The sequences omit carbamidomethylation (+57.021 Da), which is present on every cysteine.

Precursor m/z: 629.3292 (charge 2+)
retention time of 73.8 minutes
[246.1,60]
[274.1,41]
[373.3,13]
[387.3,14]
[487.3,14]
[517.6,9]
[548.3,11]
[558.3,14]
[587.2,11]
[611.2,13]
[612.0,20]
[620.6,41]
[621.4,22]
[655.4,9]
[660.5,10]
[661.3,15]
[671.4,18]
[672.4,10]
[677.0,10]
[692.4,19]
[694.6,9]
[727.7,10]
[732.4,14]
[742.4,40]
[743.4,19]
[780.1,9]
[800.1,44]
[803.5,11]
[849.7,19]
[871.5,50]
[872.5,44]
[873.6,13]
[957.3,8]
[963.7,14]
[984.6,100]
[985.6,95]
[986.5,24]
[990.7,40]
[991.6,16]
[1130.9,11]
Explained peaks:
y3: 373.3
y4: 487.3
y5: 558.3
y6: 671.4
y7: 742.4
y8: 871.5
y9: 984.6
b2: 274.1
b3: 387.3
b5: 587.2
a2: 246.1
precursor-H2O^2: 620.6
y6+i: 672.4
y7+i: 743.4
ID: CIIEALANPEK - 0.99
Modified residues: only the fixed ones
Intensity explained: 46%
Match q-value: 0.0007
Source protein: THO complex subunit 2 (THOC2, Q8NI27)
Position in protein: 615-625
Organism: Homo sapiens
Observed mass: 1256.644 Da
Cleavage: one end was not made by the enzyme

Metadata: The sample comes from Homo sapiens. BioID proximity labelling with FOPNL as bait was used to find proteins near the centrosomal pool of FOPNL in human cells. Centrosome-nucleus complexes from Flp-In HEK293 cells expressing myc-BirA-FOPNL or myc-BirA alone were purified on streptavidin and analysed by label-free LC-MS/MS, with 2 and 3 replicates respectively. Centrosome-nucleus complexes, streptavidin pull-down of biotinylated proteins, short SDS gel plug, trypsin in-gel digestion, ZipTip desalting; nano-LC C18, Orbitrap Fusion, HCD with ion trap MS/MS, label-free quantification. Recorded for this sample: strain: HEK293 Flp-In T-REx; material: centrosome-nucleus complexes; extract: streptavidin pull-down (BioID). Peptides were produced with trypsin as the protease. The measurements used Orbitrap Fusion as the mass spectrometer and CID for fragmentation. Fragment masses are of low resolution, good to about 0.5 m/z.